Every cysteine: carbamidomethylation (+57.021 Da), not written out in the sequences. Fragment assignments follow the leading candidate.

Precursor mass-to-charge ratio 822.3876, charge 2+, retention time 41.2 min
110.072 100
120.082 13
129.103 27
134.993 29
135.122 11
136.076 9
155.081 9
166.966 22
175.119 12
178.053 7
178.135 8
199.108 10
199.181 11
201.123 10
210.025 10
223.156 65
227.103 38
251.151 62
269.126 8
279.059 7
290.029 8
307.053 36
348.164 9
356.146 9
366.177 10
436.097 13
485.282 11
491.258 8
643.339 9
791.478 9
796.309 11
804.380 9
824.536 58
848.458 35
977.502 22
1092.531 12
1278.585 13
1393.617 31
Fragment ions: 175.119 = y1 +R | 491.258 = y4 +TTN | 848.458 = y7 +PFI | 977.502 = y8 +E | 1092.531 = y9 +D | 1278.585 = y11 +GE | 1393.617 = y12 +D | 251.151 = b2 +HL | 366.177 = b3 +D | 796.309 = b7 | 348.164 = b3-H2O | 223.156 = a2 | 199.108 = internal-EP-CO | 227.103 = internal-EP | 110.072 = imm(H) | 120.082 = imm(F)
Peptide call: HLDGEDEPFITTNR
Posterior probability: 99%
Elemental formula: C70H106N20O26
Error: +1.2 ppm
Explained intensity: 58%
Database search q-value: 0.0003
Neutral mass: 1642.761 Da

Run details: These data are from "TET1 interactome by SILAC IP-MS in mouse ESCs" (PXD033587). Biological source: Mus musculus. Sample details: material: embryonic stem cells; silac mix: Tet1 FLAG IP (light) vs empty vector IP (heavy). Enzyme used for proteolysis: trypsin. Instrument: LTQ Orbitrap Velos, HCD.